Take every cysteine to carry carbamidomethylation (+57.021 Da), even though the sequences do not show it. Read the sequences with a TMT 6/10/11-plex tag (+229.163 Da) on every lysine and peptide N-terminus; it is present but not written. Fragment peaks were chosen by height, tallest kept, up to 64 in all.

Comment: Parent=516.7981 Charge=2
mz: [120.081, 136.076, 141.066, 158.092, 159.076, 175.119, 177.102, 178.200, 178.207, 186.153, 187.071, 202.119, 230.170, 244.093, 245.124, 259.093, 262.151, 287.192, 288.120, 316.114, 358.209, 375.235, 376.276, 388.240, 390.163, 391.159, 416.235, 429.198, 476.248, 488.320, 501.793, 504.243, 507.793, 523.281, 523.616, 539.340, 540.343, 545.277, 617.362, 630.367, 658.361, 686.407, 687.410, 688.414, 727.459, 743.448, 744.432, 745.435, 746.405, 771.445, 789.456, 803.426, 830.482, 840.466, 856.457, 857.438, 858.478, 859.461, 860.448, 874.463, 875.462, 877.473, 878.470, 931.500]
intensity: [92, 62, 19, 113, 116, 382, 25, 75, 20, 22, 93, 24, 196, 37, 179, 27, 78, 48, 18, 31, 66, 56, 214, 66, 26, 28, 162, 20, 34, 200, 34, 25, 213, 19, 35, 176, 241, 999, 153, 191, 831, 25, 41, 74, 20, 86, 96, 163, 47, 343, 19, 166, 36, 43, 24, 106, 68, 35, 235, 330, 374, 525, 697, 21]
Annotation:
y1 +R: 175.119
y2 +S: 262.151
y3 +L: 375.235
y4 +I: 488.320
y5 +E: 617.362
y6 +E: 746.405
b1 +G: 287.192
b2 +E: 416.235
b3 +E: 545.277
b4 +I: 658.361
b5 +L: 771.445
b6 +S: 858.478
y1-NH3: 158.092
y2-NH3: 245.124
y3-NH3: 358.209
b6-H2O: 840.466
a2: 388.240
a4: 630.367
a5: 743.448
a6: 830.482
precursor-H2O++: 507.793
internal-EE: 259.093
cleaved tag: 230.170
Likeliest peptide: GEEILSR, probability 99%
Modifications: only the fixed ones | Chemical formula: C41[13C]4H78N11[15N]O15 | Theoretical neutral mass: 1031.5814 Da | Error: +0.2 ppm | Intensity explained: 51% | Protein match: Intercellular adhesion molecule 1 (Icam1, P13597) | Location: 152-158 | Residues whose order the peaks leave open: none

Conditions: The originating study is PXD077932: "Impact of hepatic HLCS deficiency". Species of origin: Mus musculus. Experimental condition: run type: fraction series; material: liver; genotype: Hlcs floxed; time: 24 h fasted; tmt mix: eGFP-injected control and iCre-injected Hlcs liver knockout; fraction: 12. Protein cleavage by trypsin. Precursors were fragmented using HCD; instrument: Orbitrap Fusion Lumos.